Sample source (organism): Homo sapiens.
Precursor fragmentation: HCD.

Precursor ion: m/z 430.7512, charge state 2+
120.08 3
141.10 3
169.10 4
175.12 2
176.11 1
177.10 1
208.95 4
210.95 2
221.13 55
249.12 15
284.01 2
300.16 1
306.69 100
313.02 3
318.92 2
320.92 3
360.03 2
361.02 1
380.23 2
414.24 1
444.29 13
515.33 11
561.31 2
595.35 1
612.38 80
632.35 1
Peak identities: 175.12 y1 | 444.29 y4 | 515.33 y5 | 612.38 y6 | 306.69 y6 2+ | 380.23 y7 2+ | 249.12 b2 | 595.35 y6-NH3 | 221.13 a2 | 141.10 PA-CO internal | 169.10 PA internal | 120.08 immonium F
Interpretation: TFPAGIVR [99%]
Mods: none | Chemical formula: C40H65N11O10 | Calculated monoisotopic mass: 859.4916 Da | Precursor mass error: -4.3 ppm | Explained intensity: 92% | From protein: F-BAR domain only protein 1 (FCHO1, O14526) | Taxon: Homo sapiens | Neutral mass: 859.488 Da | Order taken from the database: G5-V7